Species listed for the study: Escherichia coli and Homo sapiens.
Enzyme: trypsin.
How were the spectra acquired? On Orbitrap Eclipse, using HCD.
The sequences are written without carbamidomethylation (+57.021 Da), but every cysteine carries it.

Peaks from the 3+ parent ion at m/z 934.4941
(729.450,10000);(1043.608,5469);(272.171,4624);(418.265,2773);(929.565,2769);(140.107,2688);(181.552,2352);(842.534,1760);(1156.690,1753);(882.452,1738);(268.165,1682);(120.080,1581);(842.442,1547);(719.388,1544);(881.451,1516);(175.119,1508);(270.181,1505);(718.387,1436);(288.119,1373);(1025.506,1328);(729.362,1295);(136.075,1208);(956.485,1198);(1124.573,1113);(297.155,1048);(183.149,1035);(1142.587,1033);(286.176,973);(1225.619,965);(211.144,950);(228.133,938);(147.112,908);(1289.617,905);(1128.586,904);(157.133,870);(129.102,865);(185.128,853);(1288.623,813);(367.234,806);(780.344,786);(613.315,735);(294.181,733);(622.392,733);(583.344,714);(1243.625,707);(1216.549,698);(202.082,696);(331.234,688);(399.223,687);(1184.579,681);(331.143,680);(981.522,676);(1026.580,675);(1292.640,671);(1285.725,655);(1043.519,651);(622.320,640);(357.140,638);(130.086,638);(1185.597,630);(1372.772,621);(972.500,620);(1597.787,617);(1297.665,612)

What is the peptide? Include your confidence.
VGLLDCALNSVTADSEINSLPTISALK
Conf.: confident
Could also be: n/a

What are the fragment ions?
{"147.112": "y1", "331.234": "y3", "418.265": "y4", "729.450": "y7", "842.534": "y8", "929.565": "y9", "1043.608": "y10", "1156.690": "y11", "1285.725": "y12", "1372.772": "y13", "270.181": "b3", "729.362": "b7", "842.442": "b8", "956.485": "b9", "1043.519": "b10", "1142.587": "b11", "1243.625": "b12", "130.086": "y1-NH3", "1026.580": "y10-NH3", "1025.506": "b10-H2O", "1124.573": "b11-H2O", "1225.619": "b12-H2O", "129.102": "a2", "157.133": "internal AL-CO", "183.149": "internal LP-CO", "185.128": "internal AL", "202.082": "internal NS", "211.144": "internal LP", "228.133": "internal LN", "288.119": "internal TAD", "399.223": "internal GLLD", "583.344": "internal PTISAL"}

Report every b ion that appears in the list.
b3, b7, b8, b9, b10, b11 and b12.

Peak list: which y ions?
y1, y3, y4, y7, y8, y9, y10, y11, y12 and y13.

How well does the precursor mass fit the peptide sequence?
The theoretical value, m/z 934.4916, yields a relative error of +2.7 ppm.

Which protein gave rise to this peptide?
Nucleolar protein 10 (NOL10, Q9BSC4, Homo sapiens), residues 211 to 237.